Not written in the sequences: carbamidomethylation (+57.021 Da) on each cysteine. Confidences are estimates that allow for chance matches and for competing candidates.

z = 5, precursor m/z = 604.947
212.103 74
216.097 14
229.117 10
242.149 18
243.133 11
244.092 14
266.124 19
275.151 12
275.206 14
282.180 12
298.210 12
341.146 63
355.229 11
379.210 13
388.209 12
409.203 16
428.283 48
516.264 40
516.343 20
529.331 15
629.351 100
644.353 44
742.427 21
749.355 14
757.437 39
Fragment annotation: 629.351 (b5); 428.283 (y4-NH3); 516.264 (b4); 742.427 (b6); 516.343 (y5); 242.149 (int(LAG)); 275.206 (y2); 388.209 (b3); 355.229 (int(QLI))
Assignment: LHHQLIPNEIEVEPRFPKDVLAGLKK
Probability: 60%
Precursor neutral mass: 3019.699 Da

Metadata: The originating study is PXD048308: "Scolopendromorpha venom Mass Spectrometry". Sample conditions: organism: Hemiscolopendra marginata; material: whole venom; extract: tryptic digest with spiked E. coli protein standards. Protein cleavage by trypsin. Which instrument? Q Exactive HF.